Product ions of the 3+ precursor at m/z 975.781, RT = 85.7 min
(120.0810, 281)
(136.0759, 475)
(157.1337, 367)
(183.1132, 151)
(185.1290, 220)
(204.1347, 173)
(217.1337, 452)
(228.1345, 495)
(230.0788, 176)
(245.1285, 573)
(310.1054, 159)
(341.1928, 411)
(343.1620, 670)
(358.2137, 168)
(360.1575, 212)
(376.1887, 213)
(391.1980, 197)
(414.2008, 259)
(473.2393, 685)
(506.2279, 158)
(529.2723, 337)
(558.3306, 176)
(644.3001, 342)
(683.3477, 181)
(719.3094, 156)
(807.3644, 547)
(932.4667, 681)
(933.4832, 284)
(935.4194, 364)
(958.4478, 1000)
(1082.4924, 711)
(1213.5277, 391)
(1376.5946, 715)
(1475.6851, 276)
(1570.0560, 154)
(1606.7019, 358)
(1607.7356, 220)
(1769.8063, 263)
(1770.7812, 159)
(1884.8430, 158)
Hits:
* (carb)-AINDPFIDLNYMVYMFQYDSTHGK (almost certain)
Backbone bonds with an ion: 11 of 23
Source protein: Glyceraldehyde-3-phosphate dehydrogenase (GAPDH, P04406)
Assigned peaks: 204.13 -> y2, 341.19 -> y3, 529.27 -> y5, 644.30 -> y6, 807.36 -> y7, 935.42 -> y8, 1082.49 -> y9, 1213.53 -> y10, 1376.59 -> y11, 1606.70 -> y13, 228.13 -> b2, 217.13 -> int(PF-CO), 230.08 -> int(ND), 245.13 -> int(PF), 343.16 -> int(IND), 358.21 -> int(PFI), 360.16 -> int(DPF), 376.19 -> int(FID), 391.20 -> int(LNY), 473.24 -> int(DPFI), 506.23 -> int(DLNY), 120.08 -> imm(F), 136.08 -> imm(Y)

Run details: Sampled organism(s): Homo sapiens. Experimental condition: clinical group: histologically normal; time: adult; material: monocytes; extract: basic reversed-phase peptide fractionation; method: basic reversed-phase fractionation, LTQ Orbitrap Elite; fraction: 14. Ion dissociation was performed by HCD.